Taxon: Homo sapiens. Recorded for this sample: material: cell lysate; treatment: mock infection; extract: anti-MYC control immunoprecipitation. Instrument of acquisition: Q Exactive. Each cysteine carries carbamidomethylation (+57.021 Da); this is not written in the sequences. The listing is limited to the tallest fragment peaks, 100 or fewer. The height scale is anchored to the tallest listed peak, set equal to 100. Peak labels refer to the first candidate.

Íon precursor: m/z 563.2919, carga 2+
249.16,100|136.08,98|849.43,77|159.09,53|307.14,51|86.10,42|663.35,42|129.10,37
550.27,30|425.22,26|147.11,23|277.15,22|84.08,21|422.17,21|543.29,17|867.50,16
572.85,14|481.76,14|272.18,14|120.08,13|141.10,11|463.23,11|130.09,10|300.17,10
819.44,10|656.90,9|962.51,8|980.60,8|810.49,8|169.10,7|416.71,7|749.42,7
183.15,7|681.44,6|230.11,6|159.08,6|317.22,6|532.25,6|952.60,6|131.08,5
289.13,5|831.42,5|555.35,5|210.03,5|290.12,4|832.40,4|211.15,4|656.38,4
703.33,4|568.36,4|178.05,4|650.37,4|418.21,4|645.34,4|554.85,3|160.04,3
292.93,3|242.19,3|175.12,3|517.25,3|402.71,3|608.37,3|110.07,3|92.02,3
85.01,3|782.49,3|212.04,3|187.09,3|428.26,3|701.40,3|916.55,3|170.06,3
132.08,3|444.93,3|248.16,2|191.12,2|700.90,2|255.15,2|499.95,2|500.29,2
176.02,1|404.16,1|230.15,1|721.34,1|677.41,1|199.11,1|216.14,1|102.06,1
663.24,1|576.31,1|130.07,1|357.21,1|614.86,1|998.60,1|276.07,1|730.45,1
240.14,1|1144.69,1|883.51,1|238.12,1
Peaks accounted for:
147.11,y1
307.14,y2
422.17,y3
550.27,y4
663.35,y5
849.43,y6
425.22,y6 2+
962.51,y7
481.76,y7 2+
277.15,b2
463.23,b3
576.31,b4
819.44,b6
129.10,y1-H2O
130.09,y1-NH3
289.13,y2-H2O
290.12,y2-NH3
404.16,y3-H2O
532.25,y4-H2O
645.34,y5-H2O
831.42,y6-H2O
832.40,y6-NH3
416.71,y6-NH3 2+
249.16,a2
242.19,internal-LK
272.18,internal-LW-CO
276.07,internal-DC
300.17,internal-LW
357.21,internal-LKD
428.26,internal-WLK
517.25,internal-LKDC
543.29,internal-WLKD
84.08,imm K-NH3
86.10,imm L/I
136.08,imm Y
159.09,imm W
First choice: YLWLKDCK, probability 99%
Monoisotopic mass: 1124.5689 Da
Mass error: +0.4 ppm
Explained intensity: 76%
Protein match: Lamina-associated polypeptide 2, isoform alpha (TMPO, P42166)
Location: 652-659
Taxon: Homo sapiens
Neutral mass: 1124.569 Da
Stretches of unproven order: none